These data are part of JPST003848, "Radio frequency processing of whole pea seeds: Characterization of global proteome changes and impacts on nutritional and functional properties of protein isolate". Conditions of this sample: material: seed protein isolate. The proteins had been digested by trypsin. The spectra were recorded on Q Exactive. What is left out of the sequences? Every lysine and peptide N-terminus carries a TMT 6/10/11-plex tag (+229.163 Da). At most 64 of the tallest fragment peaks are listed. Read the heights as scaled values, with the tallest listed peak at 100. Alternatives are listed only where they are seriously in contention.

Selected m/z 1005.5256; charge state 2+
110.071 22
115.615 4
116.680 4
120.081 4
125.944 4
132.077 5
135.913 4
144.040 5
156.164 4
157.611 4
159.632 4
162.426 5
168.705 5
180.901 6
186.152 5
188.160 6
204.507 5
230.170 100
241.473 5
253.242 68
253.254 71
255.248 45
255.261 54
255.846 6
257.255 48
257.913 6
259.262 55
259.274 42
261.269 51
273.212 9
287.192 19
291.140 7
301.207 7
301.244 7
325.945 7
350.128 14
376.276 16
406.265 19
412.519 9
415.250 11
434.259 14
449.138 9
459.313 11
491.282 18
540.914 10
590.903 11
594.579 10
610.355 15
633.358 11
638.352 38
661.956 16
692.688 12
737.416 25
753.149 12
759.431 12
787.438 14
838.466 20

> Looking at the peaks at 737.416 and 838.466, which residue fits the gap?
The gap amounts to 101.050; the matching residue is threonine (T) at residue mass 101.048.

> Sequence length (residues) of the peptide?
It contains 14 residues.

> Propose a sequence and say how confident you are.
{"GFGFVTFASEQSM(+15.99)K": "99%"}

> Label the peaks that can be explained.
376.276 -> y1 +K, 287.192 -> b1 +G, 434.259 -> b2 +F, 491.282 -> b3 +G, 638.352 -> b4 +F, 737.416 -> b5 +V, 838.466 -> b6 +T, 459.313 -> y2-64, 406.265 -> a2, 610.355 -> a4, 120.081 -> imm. F, 230.170 -> tag ion

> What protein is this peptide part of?
RRM domain-containing protein (KIW84_050180, A0A9D5AC37, Pisum sativum), residues 47 to 60.

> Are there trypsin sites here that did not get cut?
None present.

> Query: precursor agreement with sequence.
m/z calculated: 1005.5240. Resulting error: +1.6 ppm.

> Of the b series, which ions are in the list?
b1, b2, b3, b4, b5 and b6.